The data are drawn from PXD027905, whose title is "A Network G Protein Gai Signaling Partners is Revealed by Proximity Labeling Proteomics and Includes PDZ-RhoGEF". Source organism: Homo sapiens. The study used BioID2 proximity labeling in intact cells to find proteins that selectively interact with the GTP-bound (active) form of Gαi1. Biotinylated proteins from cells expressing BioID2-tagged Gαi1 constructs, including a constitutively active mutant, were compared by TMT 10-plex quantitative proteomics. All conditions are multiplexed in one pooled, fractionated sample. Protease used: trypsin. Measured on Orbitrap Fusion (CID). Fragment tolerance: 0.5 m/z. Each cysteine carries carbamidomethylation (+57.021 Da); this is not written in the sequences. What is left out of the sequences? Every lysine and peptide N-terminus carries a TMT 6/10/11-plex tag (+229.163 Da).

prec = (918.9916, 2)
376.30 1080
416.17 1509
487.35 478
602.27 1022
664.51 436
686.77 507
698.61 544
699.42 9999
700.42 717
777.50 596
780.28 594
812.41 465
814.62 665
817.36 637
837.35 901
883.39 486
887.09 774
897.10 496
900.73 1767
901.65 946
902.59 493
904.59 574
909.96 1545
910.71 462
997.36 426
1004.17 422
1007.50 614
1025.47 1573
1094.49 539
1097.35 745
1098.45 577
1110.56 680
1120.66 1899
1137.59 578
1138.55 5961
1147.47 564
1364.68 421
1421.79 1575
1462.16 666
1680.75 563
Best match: ADGSGYGSTLPPEK
Probability correct: 0.99
Chemical formula: C75[13C]8H131N17[15N]2O27
Calculated monoisotopic mass: 1835.9671 Da
Precursor error: +0.8 ppm
Share of listed intensity explained: 68%
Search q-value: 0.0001
From protein: Afadin (AFDN, P55196)
Protein positions: 370-383
Organism: Homo sapiens
Stretches of unproven order: A1-D2, S4-Y6, S8-T9, P12-E13
Labelled peaks: 376.30 is y1; 416.17 is b2; 487.35 is y2-H2O; 602.27 is y3; 699.42 is y4; 700.42 is y4 M+1; 780.28 is b6; 812.41 is y5; 837.35 is b7; 909.96 is prec-H2O++; 1007.50 is b9-H2O; 1025.47 is b9; 1110.56 is a10; 1120.66 is b10-H2O; 1138.55 is b10; 1364.68 is y11; 1421.79 is y12